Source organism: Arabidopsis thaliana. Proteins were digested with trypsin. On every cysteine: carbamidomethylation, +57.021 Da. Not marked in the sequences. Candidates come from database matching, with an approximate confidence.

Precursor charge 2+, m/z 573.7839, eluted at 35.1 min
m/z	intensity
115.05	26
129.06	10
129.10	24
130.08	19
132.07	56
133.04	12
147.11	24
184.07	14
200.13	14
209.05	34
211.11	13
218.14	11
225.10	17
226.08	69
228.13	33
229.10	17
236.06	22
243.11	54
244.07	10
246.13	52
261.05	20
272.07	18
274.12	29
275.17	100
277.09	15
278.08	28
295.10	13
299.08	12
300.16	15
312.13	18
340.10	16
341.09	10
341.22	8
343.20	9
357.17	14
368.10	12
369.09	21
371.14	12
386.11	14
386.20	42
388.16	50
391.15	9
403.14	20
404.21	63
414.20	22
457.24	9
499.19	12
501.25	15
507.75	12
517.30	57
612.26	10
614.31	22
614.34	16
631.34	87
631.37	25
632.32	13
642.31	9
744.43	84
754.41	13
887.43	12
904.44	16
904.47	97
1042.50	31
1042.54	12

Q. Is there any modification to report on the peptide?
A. No modifications to list.

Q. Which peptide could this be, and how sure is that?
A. NQCINLEGAK (secure)

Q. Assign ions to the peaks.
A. 225.10 is b2-18; 226.08 is b2-17; 228.13 is IN internal; 243.11 is b2; 246.13 is CI-28 internal; 274.12 is CI internal; 275.17 is y3; 300.16 is LEG internal; 341.22 is INL internal; 386.11 is b3-17; 386.20 is y4-18; 388.16 is CIN internal; 403.14 is b3; 404.21 is y4; 414.20 is NLEG internal; 499.19 is b4-17; 507.75 is y9-18(2+); 517.30 is y5; 612.26 is b5-18; 614.31 is y6-17; 631.34 is y6; 744.43 is y7; 887.43 is y8-17; 904.44 is y8

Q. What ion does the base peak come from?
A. The signal at m/z 275.17 is annotated y3: the last 3 residues (GAK), charge 1+.

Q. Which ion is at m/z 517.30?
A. What appears at m/z 517.30 is y5, namely the last 5 residues (LEGAK), charge 1+.

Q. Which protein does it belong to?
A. Defensin-like protein 14 (PDF1.3, O80995), residues 52 to 61; number of other genes with the same peptide: 5.